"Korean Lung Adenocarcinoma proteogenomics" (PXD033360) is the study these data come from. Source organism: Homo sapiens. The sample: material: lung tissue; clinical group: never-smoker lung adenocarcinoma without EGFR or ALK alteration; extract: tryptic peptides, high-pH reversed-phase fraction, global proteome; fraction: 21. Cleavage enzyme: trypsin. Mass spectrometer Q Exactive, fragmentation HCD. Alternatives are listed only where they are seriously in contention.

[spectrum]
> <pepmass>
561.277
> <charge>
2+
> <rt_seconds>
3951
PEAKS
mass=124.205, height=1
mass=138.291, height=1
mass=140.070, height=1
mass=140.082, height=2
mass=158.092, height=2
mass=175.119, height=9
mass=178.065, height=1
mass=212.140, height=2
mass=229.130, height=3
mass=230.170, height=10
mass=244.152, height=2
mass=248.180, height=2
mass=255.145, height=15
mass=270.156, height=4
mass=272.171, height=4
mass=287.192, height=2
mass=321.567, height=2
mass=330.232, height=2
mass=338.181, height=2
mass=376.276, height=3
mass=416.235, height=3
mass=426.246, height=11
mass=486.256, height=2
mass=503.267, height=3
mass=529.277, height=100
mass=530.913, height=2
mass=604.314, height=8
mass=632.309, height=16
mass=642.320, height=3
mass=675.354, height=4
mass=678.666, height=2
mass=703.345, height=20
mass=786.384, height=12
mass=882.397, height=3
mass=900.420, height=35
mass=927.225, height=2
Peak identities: 175.119 -> y1, 272.171 -> y2, 287.192 -> b1, 416.235 -> b2, 503.267 -> b3, 632.309 -> b4, 703.345 -> b5, 158.092 -> y1-NH3, 255.145 -> y2-NH3, 426.246 -> y4-CH4SO, 642.320 -> y6-CH4SO, 786.384 -> b6-CH4SO, 604.314 -> a4, 675.354 -> a5, 529.277 -> precursor-CH4SO^2, 230.170 -> cleaved tag
Interpretation: [TMT6plex]-GESEAM[Oxidation]PR
How sure: 0.99
Modifications: a TMT 6/10/11-plex tag on the N-terminus and oxidation on M6 | Formula: C42[13C]4H77N12[15N]O17S | Matched intensity: 75% | Protein match: V-set and immunoglobulin domain-containing protein 1 (VSIG1, Q86XK7) | Residues: 286-293 | Organism: Homo sapiens